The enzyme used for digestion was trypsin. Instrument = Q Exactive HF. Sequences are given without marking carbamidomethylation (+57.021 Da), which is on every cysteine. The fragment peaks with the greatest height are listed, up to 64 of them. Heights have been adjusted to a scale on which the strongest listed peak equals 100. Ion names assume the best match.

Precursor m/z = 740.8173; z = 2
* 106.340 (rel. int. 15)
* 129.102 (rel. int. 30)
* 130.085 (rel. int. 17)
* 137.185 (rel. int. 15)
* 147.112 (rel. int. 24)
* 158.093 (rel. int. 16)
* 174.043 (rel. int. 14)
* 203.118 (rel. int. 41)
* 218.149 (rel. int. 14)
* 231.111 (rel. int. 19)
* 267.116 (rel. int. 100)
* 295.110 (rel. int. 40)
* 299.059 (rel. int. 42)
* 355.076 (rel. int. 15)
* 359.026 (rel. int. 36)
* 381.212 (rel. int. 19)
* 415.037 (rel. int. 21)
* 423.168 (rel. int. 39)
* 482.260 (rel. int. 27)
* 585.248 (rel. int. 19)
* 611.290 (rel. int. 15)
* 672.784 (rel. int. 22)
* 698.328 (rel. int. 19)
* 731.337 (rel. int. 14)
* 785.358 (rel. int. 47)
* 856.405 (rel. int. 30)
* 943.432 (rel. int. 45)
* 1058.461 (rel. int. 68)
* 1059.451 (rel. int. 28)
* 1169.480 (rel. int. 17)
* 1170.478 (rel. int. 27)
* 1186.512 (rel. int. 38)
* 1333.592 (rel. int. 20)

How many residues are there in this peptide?
Its length is 13 residues.

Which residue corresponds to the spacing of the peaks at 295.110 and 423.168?
Observed 128.058, residue mass 128.059, matched to glutamine (Q).

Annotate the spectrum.
267.116 -> a2, 1058.461 -> y10, 785.358 -> y7, 943.432 -> y9, 295.110 -> b2, 423.168 -> b3, 1186.512 -> y11, 129.102 -> y1-H2O, 856.405 -> y8, 482.260 -> y4, 147.112 -> y1, 1333.592 -> y12, 698.328 -> y6, 585.248 -> y11-NH3^2+, 381.212 -> y3, 231.111 -> b2-CH4SO, 130.085 -> y1-NH3, 218.149 -> y2

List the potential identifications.
1. M[Oxidation]FQDSASSETYAK (very high)

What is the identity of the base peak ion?
The ion a2 gives the peak at m/z 267.116; it corresponds to the first 2 residues (MF), charge 1+, minus CO.